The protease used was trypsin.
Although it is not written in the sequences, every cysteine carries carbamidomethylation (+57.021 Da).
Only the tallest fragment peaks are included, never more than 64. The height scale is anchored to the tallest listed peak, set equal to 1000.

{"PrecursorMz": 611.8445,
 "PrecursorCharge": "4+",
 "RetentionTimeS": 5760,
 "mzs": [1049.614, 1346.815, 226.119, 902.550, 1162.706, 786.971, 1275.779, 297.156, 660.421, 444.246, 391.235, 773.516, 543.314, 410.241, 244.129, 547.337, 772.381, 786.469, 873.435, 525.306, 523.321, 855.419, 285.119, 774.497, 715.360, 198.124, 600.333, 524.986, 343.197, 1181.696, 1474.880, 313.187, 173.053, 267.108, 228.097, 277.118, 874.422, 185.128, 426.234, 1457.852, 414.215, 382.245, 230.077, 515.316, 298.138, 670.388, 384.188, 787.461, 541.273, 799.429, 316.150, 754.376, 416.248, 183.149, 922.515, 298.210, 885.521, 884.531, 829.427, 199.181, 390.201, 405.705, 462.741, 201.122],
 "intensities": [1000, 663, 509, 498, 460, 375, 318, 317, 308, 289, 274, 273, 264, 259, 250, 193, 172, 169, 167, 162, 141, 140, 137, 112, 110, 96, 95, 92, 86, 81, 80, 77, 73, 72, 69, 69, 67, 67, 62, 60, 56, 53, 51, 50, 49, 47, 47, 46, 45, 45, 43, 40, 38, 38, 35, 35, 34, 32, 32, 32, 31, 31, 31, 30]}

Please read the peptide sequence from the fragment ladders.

Precursor (4+) at m/z 611.8445: neutral mass 2443.349 Da.

The y-ion series, read from the C-terminus, with a start of 19.018 (water plus a proton):
y ion 391.235: +372.217 = a gap, not read here
y ion 547.337: +156.102 = R
y ion 660.421: +113.084 = L/I
y ion 773.516: +113.095 = L/I
y ion 902.550: +129.034 = E
y ion 1049.614: +147.064 = F
y ion 1162.706: +113.092 = L/I
y ion 1275.779: +113.073 = L/I
y ion 1346.815: +71.036 = A
y ion 1474.880: +128.065 = Q
Between the last y ion and the whole peptide (MH+): 969.48 = a gap, not read here

From a start of one proton (1.007), the b ions read from the N-terminal end:
b2 244.129: +243.122 = a mass that would fit D + K, or R + S
b4 444.246: +200.117 = a mass that would fit L/I + S, or T + V
b5 543.314: +99.068 = V
b6 600.333: +57.019 = G
b7 715.360: +115.027 = D
b8 772.381: +57.021 = G
b9 873.435: +101.054 = T

Joining the ladders at b 873.435 and y 1474.880: 97.05 = P

These singly charged ions give only part of the sequence: {243.122}{200.117}VGDGTPQALLFELLR{372.217}. Leu and Ile weigh the same, so both are written L.

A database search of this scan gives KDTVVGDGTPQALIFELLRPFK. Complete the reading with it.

243.122 = KD (calculated 243.122)
200.117 = TV (calculated 200.116)
372.217 = PFK (calculated 372.216)
Whole peptide: calculated 2443.347 Da, measured 2443.349.

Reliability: very strong
Fragment matches:
m/z 391.235: y3+
m/z 547.337: y4+
m/z 660.421: y5+
m/z 773.516: y6+
m/z 902.550: y7+
m/z 1049.614: y8+
m/z 525.306: y8++
m/z 1162.706: y9+
m/z 1275.779: y10+
m/z 1346.815: y11+
m/z 1474.880: y12+
m/z 786.469: y13++
m/z 244.129: b2+
m/z 444.246: b4+
m/z 543.314: b5+
m/z 600.333: b6+
m/z 715.360: b7+
m/z 772.381: b8+
m/z 873.435: b9+
m/z 884.531: y7-H2O+
m/z 885.521: y7-NH3+
m/z 1457.852: y12-NH3+
m/z 226.119: b2-H2O+
m/z 426.234: b4-H2O+
m/z 754.376: b8-H2O+
m/z 855.419: b9-H2O+
m/z 416.248: a4+
m/z 515.316: a5+
m/z 185.128: int AL
m/z 201.122: int TV
m/z 230.077: int GDG
m/z 277.118: int FE
m/z 297.156: int PQA
m/z 298.138: int DTV-H2O
m/z 313.187: int QAL
m/z 316.150: int DTV
m/z 384.188: int GTPQ
m/z 390.201: int IFE
m/z 410.241: int PQAL
m/z 523.321: int PQALI